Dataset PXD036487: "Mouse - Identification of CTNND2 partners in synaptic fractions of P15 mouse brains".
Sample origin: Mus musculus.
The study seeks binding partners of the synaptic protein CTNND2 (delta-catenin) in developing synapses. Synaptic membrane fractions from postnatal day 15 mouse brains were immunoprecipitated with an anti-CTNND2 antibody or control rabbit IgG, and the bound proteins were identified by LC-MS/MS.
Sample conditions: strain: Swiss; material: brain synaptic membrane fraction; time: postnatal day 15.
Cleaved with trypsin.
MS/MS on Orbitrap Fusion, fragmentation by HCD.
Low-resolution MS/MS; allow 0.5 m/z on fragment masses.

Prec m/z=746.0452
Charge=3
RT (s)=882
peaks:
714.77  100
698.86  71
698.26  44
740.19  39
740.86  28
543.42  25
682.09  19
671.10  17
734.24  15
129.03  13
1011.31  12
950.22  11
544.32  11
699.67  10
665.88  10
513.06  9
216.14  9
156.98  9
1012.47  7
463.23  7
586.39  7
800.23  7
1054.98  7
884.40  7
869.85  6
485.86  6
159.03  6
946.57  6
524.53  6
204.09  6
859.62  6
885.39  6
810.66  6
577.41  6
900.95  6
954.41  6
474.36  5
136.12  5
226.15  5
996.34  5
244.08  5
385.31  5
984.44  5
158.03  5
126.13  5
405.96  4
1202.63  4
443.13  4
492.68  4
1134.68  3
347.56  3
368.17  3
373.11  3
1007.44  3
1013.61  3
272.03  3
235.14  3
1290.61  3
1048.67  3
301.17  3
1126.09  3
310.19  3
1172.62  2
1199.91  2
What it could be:
* QSLGSDRASVTSTSTSKPSSPR: secure
Calculated monoisotopic mass: 2235.1091 Da | Matched intensity: 16% | Cleavages seen: 6 of 21 | Protein: ubiquitinyl hydrolase 1 (Usp31, E9Q6Y8) | Protein positions: 1153-1174 | Protein's organism: Mus musculus
What each peak is:
- 543.42: y5
- 1011.31: y20++
- 544.32: y5 isotope
- 216.14: b2
- 156.98: y1-H2O
- 884.40: b9-H2O
- 946.57: y9
- 859.62: y8
- 954.41: y19++
- 984.44: b10-NH3
- 1134.68: y11
- 368.17: b4-H2O
- 1290.61: b13
- 301.17: a3
- 1172.62: b12-NH3